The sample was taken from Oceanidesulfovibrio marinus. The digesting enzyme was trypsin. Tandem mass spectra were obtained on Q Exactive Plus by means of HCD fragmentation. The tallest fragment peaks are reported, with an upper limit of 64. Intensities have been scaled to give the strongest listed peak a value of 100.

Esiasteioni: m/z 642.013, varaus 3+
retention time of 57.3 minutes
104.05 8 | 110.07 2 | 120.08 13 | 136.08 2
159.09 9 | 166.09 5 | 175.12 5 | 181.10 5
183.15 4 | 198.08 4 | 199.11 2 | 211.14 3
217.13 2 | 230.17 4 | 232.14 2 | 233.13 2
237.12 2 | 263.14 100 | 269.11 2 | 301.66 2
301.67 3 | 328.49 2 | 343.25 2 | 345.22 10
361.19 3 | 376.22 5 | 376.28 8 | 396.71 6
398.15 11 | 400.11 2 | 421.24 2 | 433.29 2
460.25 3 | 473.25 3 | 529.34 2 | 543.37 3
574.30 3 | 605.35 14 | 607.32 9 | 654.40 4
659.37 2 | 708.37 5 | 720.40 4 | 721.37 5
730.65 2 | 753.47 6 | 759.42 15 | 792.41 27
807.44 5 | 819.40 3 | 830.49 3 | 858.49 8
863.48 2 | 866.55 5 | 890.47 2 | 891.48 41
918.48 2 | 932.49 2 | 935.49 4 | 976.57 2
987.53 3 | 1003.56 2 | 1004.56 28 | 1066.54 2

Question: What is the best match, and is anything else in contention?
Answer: (+229.16)-IFDPGVMNTLFDLGR
Chance of being right: 99%

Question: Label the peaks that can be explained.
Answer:
175.12	y1+
232.14	y2+
345.22	y3+
460.25	y4+
607.32	y5+
720.40	y6+
935.49	y8+
1066.54	y9+
343.25	b1+
605.35	b3+
759.42	b5+
858.49	b6+
574.30	y10-H2O++
830.49	a6+
104.05	immonium M
120.08	immonium F
230.17	tag ion

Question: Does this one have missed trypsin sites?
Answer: Zero.

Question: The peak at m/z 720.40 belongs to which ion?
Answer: That peak, m/z 720.40, is y6+: the last 6 residues (LFDLGR), charge 1+.

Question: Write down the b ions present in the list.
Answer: b1, b3, b5 and b6.

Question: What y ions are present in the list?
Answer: y1, y2, y3, y4, y5, y6, y8 and y9.